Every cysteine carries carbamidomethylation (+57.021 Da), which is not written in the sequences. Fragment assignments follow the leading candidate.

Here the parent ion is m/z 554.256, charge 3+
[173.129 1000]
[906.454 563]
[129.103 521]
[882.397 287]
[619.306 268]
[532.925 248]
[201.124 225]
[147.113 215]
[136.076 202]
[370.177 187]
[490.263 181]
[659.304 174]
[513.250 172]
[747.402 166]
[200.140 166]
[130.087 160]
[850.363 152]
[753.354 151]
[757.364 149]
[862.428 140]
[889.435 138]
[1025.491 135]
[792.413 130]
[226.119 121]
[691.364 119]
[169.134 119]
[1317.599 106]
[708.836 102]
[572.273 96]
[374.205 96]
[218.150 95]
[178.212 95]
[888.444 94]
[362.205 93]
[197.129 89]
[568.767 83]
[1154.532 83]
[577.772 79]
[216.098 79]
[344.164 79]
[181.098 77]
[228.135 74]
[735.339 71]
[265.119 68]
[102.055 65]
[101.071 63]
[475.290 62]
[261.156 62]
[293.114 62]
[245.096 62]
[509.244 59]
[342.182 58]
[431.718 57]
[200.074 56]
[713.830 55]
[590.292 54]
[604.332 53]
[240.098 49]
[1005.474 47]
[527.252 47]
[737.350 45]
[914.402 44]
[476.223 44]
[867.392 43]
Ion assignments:
mz,ion
147.113,y1
218.150,y2
490.263,y5
619.306,y6
747.402,y7
374.205,y7++
862.428,y8
431.718,y8++
1025.491,y9
513.250,y9++
1154.532,y10
577.772,y10++
1317.599,y11
659.304,y11++
708.836,y12++
757.364,y13++
245.096,b2
344.164,b3
129.103,y1-H2O
130.087,y1-NH3
200.140,y2-H2O
201.124,y2-NH3
568.767,y10-H2O++
181.098,b2-CH4SO
572.273,b5-CH4SO
735.339,b6-CH4SO
850.363,b7-CH4SO
532.925,precursor-CH4SO+++
102.055,immonium E
136.076,immonium Y
Call: M[+15.9949]PVYEYDKESNAAK
Estimated probability: 0.99
Modifications: oxidation on M1; Formula: C72H109N17O26S; Intensity explained: 51%; Precursor neutral mass: 1659.746 Da; Order not fixed by the main ion series: S10-A12

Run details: The biological material was derived from Borreliella burgdorferi. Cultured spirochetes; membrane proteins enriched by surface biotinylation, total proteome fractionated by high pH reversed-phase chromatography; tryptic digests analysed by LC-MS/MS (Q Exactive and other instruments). Conditions of this sample: run type: fraction series; strain: B31-5A4; extract: total proteome, high pH reversed-phase fractionation; fraction: fraction 7.